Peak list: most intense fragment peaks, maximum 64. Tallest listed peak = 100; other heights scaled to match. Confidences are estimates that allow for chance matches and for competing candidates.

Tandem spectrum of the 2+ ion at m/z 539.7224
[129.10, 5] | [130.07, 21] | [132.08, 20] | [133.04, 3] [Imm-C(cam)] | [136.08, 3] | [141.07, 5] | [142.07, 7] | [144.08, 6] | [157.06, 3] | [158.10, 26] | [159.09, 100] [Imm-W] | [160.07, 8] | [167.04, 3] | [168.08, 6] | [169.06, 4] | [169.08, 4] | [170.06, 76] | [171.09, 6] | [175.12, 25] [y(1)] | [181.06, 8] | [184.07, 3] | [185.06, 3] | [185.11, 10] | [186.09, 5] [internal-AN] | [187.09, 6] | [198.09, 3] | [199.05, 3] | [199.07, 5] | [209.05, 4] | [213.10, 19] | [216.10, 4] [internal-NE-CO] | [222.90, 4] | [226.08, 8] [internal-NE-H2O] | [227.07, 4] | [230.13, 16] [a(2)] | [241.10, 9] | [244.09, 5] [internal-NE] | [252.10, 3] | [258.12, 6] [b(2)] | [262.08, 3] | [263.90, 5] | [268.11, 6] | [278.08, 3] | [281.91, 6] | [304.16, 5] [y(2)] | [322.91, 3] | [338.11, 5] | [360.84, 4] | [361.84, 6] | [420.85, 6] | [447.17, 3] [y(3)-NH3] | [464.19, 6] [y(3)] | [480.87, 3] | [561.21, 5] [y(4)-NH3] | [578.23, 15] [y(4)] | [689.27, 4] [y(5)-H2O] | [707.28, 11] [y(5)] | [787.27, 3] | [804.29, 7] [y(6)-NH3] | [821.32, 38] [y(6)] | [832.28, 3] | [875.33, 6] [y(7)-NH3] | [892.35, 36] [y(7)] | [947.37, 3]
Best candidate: WANENC(cam)ER, secure
Modified residues: carbamidomethylation on C6 | Molecular formula: C43H63N15O16S | Mass error: +0.4 ppm | Explained intensity: 47% | Backbone bonds with an ion: 7 of 7 | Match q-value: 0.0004 | Taxon: Mytilus galloprovincialis | Residues the ladder does not order: none

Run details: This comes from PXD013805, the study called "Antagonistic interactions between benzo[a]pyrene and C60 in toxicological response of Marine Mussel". Derived from Mytilus galloprovincialis. Recorded for this sample: material: digestive gland. Cleaved with trypsin. Analysis was carried out on LTQ Orbitrap Velos.